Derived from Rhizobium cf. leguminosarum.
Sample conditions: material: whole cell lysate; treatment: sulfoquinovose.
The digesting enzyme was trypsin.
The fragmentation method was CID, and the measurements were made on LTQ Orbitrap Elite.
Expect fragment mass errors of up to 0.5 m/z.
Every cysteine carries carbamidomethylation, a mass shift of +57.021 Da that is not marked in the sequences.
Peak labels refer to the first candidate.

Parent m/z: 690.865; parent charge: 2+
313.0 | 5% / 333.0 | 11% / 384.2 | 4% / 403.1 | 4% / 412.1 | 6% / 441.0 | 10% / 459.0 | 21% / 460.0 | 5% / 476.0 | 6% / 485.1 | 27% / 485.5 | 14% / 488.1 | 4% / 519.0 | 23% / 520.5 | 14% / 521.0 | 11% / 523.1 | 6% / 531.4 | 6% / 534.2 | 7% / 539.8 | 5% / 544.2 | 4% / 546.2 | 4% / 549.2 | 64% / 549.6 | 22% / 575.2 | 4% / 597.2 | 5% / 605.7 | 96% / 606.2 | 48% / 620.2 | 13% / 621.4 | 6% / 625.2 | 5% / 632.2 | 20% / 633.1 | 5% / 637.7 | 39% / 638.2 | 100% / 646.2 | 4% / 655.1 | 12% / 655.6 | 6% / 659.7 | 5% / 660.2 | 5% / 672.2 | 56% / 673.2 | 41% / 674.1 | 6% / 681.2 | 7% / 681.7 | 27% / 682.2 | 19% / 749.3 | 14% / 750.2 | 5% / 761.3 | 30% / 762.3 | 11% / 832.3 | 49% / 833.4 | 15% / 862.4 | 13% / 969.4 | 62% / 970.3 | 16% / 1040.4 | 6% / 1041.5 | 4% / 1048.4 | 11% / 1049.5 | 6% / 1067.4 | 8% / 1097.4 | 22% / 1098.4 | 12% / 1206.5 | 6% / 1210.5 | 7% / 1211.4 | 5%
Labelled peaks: a4 (313.0) | y3 (333.0) | a5 (384.2) | b5 (412.1) | y9^2 (485.1) | y5 (519.0) | b6 (549.2) | y11^2 (549.6) | y12^2 (605.7) | b7 (620.2) | b7 13C (621.4) | y6 (632.2) | y6 13C (633.1) | p-H2O^2 (681.7) | b8 (749.3) | b8 13C (750.2) | y7 (761.3) | y7 13C (762.3) | y8 (832.3) | y8 13C (833.4) | b9 (862.4) | y9 (969.4) | y9 13C (970.3) | y10 (1040.4) | y10 13C (1041.5) | b11 (1048.4) | b11 13C (1049.5) | y11 (1097.4) | y11 13C (1098.4) | b13 (1206.5) | y12 (1210.5) | y12 13C (1211.4)
Candidate: AVIGAHAEIGEGTR, very strong, 99%
Modifications: none
Elemental formula: C58H97N19O20
Calculated monoisotopic mass: 1379.7157 Da
Matched intensity: 56%
Cleavages seen: 10 of 13
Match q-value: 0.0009
Order not fixed by the main ion series: A1-V2, G10-E11, G12-T13